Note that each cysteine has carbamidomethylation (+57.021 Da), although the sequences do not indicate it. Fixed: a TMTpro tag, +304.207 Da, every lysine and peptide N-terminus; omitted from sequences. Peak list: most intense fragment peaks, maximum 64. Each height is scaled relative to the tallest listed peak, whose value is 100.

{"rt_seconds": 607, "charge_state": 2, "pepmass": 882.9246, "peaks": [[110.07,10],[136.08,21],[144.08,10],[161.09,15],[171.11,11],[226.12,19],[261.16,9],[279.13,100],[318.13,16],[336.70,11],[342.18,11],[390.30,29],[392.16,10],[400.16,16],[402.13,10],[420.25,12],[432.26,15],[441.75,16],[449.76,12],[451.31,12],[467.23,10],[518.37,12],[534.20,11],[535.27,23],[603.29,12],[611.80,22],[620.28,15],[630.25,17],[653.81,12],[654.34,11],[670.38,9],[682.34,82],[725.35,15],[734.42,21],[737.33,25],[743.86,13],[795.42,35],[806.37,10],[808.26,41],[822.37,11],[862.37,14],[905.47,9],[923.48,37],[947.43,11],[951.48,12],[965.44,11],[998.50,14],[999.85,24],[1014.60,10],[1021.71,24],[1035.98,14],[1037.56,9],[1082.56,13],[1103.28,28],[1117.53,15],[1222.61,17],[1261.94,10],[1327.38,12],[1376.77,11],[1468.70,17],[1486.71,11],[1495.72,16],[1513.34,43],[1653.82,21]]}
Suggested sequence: DDFLQQNGYTPY (high)
PTMs: only the fixed ones; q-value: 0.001; Protein: V-type proton ATPase catalytic subunit A (ATP6V1A, P38606); Taxon: Homo sapiens; Observed mass: 1763.835 Da; Peptide ends: one end was not made by the enzyme; Order not fixed by the main ion series: Q6-G8, Y9-T10, P11-Y12
Marked peaks: imm(Y) at 136.08, y(2) at 279.13, b(1) at 420.25, b(2) at 535.27, a(3) at 654.34, b(3) at 682.34, b(4) at 795.42, b(5)-H2O at 905.47, b(5) at 923.48, b(8) at 1222.61, b(10)-H2O at 1468.70, b(10) at 1486.71

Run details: organism=Homo sapiens. Sample conditions: run type: fraction series; material: spinal cord tissue; extract: high-pH reversed-phase peptide fraction; fraction: 56. Proteolysis: trypsin. Instrument used: Orbitrap Astral. Fragmentation used: HCD.